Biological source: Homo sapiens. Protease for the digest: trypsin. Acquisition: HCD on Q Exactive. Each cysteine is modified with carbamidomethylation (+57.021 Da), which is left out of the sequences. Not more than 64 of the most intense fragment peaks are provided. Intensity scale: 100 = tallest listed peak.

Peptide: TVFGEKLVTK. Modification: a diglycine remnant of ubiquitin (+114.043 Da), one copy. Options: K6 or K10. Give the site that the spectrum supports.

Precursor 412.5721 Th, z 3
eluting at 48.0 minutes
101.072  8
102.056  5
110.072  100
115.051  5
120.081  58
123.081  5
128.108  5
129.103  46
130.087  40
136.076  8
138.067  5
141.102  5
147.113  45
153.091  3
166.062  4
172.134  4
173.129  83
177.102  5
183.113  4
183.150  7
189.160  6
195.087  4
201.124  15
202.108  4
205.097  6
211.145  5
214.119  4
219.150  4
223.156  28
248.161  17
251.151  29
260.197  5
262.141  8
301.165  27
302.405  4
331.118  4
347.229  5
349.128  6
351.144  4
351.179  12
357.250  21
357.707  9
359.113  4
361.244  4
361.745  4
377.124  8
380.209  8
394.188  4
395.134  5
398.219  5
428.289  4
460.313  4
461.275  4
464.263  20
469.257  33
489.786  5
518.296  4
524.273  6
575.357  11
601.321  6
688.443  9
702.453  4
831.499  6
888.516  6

Judged by y1 at 147.113, y2 at 248.161 and y3 at 347.229, the fit is to K6 and not to K10. Modified at K6: TVFGEK[+114.0429]LVTK.

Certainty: 99%
Annotated peaks:
  147.113 y1
  248.161 y2
  347.229 y3
  460.313 y4
  702.453 y5
  831.499 y6
  888.516 y7
  518.296 y8++
  201.124 b2
  129.103 y1-H2O
  130.087 y1-NH3
  183.113 b2-H2O
  173.129 a2
  102.056 E immonium
  120.081 F immonium
Probable co-eluting peptide: HLFAPLK, charge 2, m/z 413.25; its peaks: b2 251.151, y2 260.197, y3 357.250, b3 398.219, y4 428.289, b4 469.257, y5 575.357, y6 688.443